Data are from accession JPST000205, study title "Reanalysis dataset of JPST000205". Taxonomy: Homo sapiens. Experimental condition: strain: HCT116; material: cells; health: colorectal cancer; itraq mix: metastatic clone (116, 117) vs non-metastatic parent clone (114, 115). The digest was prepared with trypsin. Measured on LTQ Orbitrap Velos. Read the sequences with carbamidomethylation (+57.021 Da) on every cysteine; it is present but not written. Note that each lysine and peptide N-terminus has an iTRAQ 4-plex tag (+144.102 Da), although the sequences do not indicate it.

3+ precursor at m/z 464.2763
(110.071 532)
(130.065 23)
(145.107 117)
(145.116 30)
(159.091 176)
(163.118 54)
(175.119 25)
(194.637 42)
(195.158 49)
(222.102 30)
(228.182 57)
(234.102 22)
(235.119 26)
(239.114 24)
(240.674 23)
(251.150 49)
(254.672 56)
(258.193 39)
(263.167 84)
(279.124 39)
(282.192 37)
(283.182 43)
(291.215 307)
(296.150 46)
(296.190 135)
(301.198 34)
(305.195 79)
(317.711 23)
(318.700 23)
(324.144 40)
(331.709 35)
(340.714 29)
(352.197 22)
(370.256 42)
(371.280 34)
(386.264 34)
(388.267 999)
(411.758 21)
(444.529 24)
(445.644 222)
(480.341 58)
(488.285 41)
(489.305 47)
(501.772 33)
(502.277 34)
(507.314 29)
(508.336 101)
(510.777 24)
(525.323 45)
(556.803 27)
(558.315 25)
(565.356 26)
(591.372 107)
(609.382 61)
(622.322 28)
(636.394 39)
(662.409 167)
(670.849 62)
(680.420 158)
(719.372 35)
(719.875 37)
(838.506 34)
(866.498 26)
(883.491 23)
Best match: ILHTAWHPK (near certain)
PTMs: only the fixed ones; Formula: C61[13C]6H103N17[15N]2O13; Monoisotopic mass: 1389.8125 Da; Share of listed intensity explained: 77%; Bond coverage: 8 of 8; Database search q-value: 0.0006; Neutral mass: 1389.807 Da
Fragment matches: 291.215 y1 | 388.267 y2 | 194.637 y2^2+ | 525.323 y3 | 263.167 y3^2+ | 883.491 y6 | 510.777 y7^2+ | 258.193 b1 | 371.280 b2 | 508.336 b3 | 254.672 b3^2+ | 609.382 b4 | 305.195 b4^2+ | 680.420 b5 | 340.714 b5^2+ | 866.498 b6 | 502.277 b7^2+ | 370.256 y2-H2O | 507.314 y3-H2O | 501.772 y7-H2O^2+ | 558.315 y8-H2O^2+ | 591.372 b4-H2O | 296.190 b4-H2O^2+ | 662.409 b5-H2O | 331.709 b5-H2O^2+ | 480.341 a3 | 838.506 a6 | 235.119 internal HP | 239.114 internal HT | 251.150 internal LH | 296.150 internal WH-CO | 324.144 internal WH | 352.197 internal LHT | 110.071 Imm-H | 159.091 Imm-W | 145.107 tag ion